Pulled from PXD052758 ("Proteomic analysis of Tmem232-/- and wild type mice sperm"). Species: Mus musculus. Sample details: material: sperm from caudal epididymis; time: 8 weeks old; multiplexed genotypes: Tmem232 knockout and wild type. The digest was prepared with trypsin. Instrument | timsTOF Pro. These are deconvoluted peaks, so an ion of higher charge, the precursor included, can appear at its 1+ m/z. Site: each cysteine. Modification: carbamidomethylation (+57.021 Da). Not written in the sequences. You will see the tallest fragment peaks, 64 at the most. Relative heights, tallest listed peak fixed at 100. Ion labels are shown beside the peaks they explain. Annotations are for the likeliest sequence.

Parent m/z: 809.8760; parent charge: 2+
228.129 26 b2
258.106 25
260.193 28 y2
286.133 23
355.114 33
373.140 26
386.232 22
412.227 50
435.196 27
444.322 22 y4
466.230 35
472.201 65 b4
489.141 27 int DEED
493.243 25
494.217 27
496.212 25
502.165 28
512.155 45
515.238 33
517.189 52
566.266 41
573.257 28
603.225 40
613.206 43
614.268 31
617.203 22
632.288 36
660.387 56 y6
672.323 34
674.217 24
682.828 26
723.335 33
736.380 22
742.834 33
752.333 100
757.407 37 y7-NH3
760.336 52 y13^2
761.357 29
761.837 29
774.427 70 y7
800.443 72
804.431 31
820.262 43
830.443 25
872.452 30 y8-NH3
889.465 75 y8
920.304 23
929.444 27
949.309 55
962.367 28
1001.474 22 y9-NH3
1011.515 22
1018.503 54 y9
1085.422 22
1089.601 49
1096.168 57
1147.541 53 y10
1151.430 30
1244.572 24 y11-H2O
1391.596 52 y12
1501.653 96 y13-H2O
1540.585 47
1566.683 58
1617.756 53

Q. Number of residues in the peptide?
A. 14 residues in total.

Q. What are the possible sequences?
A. VQEDEEDNSEAILK (0.99)

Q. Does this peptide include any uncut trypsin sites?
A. No missed cleavages.